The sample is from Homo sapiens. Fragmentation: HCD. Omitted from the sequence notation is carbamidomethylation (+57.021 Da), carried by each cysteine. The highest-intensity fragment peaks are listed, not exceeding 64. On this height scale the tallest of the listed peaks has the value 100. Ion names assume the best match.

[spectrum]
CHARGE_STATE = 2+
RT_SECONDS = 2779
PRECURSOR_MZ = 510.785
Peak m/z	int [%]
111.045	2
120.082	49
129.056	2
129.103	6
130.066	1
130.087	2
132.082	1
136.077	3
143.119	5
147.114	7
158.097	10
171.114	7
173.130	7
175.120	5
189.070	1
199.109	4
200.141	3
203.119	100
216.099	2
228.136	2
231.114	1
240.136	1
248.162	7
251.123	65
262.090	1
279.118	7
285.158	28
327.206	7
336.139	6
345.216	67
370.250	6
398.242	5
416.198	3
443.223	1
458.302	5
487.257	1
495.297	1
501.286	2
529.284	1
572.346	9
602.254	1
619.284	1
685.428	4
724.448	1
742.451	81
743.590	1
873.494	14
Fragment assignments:
* 147.114 = y1
* 248.162 = y2
* 345.216 = y3
* 458.302 = y4
* 572.346 = y5
* 685.428 = y6
* 742.451 = y7
* 873.494 = y8
* 279.118 = b2
* 336.139 = b3
* 129.103 = y1-H2O
* 130.087 = y1-NH3
* 327.206 = y3-H2O
* 251.123 = a2
* 143.119 = int(GI-CO)
* 171.114 = int(GI)
* 189.070 = int(MG)
* 199.109 = int(PT)
* 200.141 = int(IN-CO)
* 228.136 = int(IN)
* 285.158 = int(GIN)
* 398.242 = int(GINI)
* 416.198 = int(MGIN)
* 120.082 = imm F
Shortlist: {"FMGINIPTK": "near certain, 99%"}
Formula: C47H77N11O12S; Theoretical neutral mass: 1019.5474 Da; Intensity explained: 72%; Bonds covered: 8 of 8; From protein: Amidophosphoribosyltransferase (PPAT, Q06203); Position in protein: 427-435; Protein's organism: Homo sapiens; Order not shown by the fragments: none